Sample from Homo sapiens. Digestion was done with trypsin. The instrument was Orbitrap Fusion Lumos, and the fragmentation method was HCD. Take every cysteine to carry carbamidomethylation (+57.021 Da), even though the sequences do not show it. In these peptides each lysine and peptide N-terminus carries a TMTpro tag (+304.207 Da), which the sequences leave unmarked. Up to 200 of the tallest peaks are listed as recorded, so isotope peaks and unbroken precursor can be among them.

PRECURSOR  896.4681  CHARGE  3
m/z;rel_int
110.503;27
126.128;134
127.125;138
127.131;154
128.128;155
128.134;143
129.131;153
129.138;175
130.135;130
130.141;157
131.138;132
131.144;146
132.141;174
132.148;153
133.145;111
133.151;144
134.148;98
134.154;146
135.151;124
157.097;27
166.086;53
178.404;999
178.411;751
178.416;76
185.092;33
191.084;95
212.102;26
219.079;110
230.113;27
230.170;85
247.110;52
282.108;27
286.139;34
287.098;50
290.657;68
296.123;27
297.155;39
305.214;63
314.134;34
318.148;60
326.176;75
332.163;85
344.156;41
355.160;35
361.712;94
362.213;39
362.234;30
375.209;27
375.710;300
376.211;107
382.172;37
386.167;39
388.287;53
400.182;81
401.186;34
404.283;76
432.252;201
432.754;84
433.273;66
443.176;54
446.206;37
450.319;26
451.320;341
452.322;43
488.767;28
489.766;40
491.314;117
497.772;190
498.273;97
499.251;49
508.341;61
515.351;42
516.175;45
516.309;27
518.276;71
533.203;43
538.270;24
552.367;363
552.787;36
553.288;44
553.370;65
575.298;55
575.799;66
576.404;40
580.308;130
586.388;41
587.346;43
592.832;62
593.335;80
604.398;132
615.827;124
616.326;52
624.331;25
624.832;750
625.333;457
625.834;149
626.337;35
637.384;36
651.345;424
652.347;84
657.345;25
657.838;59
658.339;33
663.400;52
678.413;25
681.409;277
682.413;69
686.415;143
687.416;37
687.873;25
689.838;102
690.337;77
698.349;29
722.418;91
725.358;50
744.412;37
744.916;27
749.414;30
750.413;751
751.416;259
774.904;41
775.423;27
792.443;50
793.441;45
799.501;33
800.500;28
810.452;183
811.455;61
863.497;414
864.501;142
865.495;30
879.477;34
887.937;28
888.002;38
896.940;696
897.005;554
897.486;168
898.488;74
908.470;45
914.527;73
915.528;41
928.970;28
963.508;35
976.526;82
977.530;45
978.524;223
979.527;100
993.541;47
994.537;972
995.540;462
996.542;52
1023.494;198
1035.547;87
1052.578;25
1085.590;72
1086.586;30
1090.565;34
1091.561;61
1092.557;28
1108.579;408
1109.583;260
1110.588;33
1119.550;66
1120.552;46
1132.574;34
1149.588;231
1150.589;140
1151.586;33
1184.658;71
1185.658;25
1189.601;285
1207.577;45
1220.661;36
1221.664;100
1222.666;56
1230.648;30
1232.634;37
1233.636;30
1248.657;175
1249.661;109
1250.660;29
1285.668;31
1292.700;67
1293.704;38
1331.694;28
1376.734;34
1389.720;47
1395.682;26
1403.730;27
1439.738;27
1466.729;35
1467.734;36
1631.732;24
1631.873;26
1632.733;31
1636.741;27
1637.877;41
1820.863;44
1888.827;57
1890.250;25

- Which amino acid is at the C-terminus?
  Residue: lysine (K).

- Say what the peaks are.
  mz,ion
994.537,y_6
750.413,b_5
995.540,y_6 M+1
651.345,b_4
863.497,b_6
1108.579,y_7
552.367,y_2
451.320,y_1
681.409,y_3
1109.583,y_7 M+1
751.416,b_5 M+1
1149.588,b_9
978.524,b_7
497.772,y_6++
810.452,y_4
129.138,reporter ion
1248.657,b_10
132.141,reporter ion
130.141,reporter ion
128.128,reporter ion
127.131,reporter ion
129.131,reporter ion
132.148,reporter ion
134.154,reporter ion
131.144,reporter ion
133.151,reporter ion
686.415,b_5-CH4SO
128.134,reporter ion
864.501,b_6 M+1
1150.589,b_9 M+1
127.125,reporter ion
126.128,reporter ion
131.138,reporter ion
580.308,b_3
130.135,reporter ion
135.151,reporter ion
133.145,reporter ion
219.079,internal AM(ox)
1249.661,b_10 M+1
979.527,b_7 M+1
1221.664,y_8
134.148,reporter ion
498.273,y_6++ M+1
191.084,internal AM(ox)-CO
722.418,a_5
1035.547,b_8
332.163,internal M(ox)AI
652.347,b_4 M+1
976.526,y_6-H2O
400.182,internal IDGN
914.527,b_7-CH4SO
1085.590,b_9-CH4SO
1184.658,b_10-CH4SO
682.413,y_3 M+1
1292.700,y_9
1119.550,y_18-NH3++
433.273,b_2
553.370,y_2 M+1
305.214,intact tag
1091.561,y_7-NH3
811.455,y_4 M+1
318.148,internal M(ox)AV
1222.666,y_8 M+1
443.176,internal PSEE
247.110,internal VM(ox)
663.400,y_3-H2O
996.542,y_6 M+2
287.098,internal DGN
792.443,y_4-H2O
793.441,y_4-H2O M+1
977.530,y_6-H2O M+1
452.322,y_1 M+1
587.346,b_4-CH4SO
915.528,b_7-CH4SO M+1
386.167,internal DGNV
1293.704,y_9 M+1
687.416,b_5-CH4SO M+1
446.206,internal M(ox)AIN
1467.734,b_12 M+1
1220.661,a_10
1466.729,b_12
1090.565,y_7-H2O
286.139,internal IDG
879.477,y_5-H2O
401.186,internal IDGN M+1
314.134,internal PSE
1151.586,b_9 M+2
185.092,internal PS
1110.588,y_7 M+2
799.501,b_6-CH4SO
1086.586,b_9-CH4SO M+1
362.234,b_1
1230.648,b_10-H2O
1250.660,b_10 M+2
1092.557,y_7-NH3 M+1
800.500,b_6-CH4SO M+1
1331.694,b_11-CH4SO
488.767,y_6-H2O++
157.097,internal PS-CO
296.123,internal PSE-H2O
516.309,b_3-CH4SO
1439.738,y_10
1395.682,b_11
212.102,internal NP
1185.658,b_10-CH4SO M+1

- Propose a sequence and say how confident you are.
  GAM(ox)AVIDGNVM(ox)AINPSEETK (very strong)

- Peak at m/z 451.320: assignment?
  Ion y_1 is the peak at m/z 451.320: the last residue (K), charge 1+.

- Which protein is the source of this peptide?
  Clustered mitochondria protein homolog (CLUH, O75153), residues 396 to 415.

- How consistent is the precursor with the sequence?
  The calculated m/z equals 896.4674; accordingly, the error equals +0.8 ppm.

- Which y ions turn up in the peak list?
  y1, y2, y3, y4, y6, y7, y8, y9 and y10.